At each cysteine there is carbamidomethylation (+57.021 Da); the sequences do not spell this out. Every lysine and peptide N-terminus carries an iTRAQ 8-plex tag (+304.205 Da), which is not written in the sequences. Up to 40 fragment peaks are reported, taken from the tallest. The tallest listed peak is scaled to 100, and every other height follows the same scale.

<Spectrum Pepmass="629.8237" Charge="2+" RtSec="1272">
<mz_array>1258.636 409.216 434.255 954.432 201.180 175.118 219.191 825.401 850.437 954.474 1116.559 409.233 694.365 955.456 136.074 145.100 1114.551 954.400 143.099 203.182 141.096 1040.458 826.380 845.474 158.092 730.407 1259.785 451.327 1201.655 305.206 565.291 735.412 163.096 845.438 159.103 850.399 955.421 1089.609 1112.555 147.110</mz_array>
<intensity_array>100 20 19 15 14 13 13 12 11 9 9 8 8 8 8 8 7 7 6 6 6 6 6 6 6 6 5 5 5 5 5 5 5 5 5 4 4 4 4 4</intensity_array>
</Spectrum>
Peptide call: EMGLDSFR [99%]
Theoretical neutral mass: 1257.6330 Da
Error: -0.1 ppm
Order taken from the database: G3-L4, S6-F7
Peak assignments:
158.092 y(1)-NH3
175.118 y(1)
409.216 y(3)
434.255 b(1)
565.291 b(2)
694.365 y(6)
735.412 b(4)
825.401 y(7)
850.437 b(5)

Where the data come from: Source organism: Arachis hypogaea. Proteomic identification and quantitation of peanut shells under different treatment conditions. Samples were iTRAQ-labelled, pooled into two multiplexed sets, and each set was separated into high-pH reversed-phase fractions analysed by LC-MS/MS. Sample details: run type: fraction series; material: shell; extract: high-pH reversed-phase peptide fraction; itraq channels: mixed treatment conditions. Digestion protease: trypsin. Spectra from TripleTOF 5600.